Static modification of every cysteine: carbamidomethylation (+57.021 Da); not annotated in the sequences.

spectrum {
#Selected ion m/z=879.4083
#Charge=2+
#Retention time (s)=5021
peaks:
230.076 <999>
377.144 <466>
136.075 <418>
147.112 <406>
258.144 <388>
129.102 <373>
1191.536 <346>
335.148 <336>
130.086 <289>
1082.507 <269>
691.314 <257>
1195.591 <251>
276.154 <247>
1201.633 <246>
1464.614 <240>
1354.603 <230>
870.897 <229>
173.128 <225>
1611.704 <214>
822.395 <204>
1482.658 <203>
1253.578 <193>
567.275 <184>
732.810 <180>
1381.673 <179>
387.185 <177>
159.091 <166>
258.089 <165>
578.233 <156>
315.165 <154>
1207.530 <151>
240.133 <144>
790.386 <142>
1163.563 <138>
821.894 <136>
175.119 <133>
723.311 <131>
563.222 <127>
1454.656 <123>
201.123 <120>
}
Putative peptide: DNFWLTREEYQEK
Match probability: 99%
Other candidates: none
Precursor mass error: -2.1 ppm
Intensity explained: 68%
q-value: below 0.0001
Protein match: Actin-related protein 2 (ACTR2, A0A671X791)
Protein positions: 382-394
Organism: Sparus aurata
Order not shown by the fragments: T6-E9
Labelled peaks: y1 = 147.112, y2 = 276.154, y4 = 567.275, y8 = 1082.507, y9 = 1195.591, y10 = 1381.673, y12^2 = 821.894, b2 = 230.076, b3 = 377.144, b4 = 563.222, b9 = 1191.536, b10 = 1354.603, b11 = 1482.658, b12 = 1611.704, y1-H2O = 129.102, y1-NH3 = 130.086, y2-H2O = 258.144, y3-NH3 = 387.185, a11 = 1454.656, prec-NH3^2 = 870.897, imm. Y = 136.075, imm. W = 159.091, y12^2 13C = 822.395

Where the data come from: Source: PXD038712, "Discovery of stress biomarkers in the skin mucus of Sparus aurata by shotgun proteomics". Derived from Sparus aurata. Experimental condition: material: skin mucus; treatment: hypoxia. The protease used was trypsin. Mass spectrometer: Q Exactive.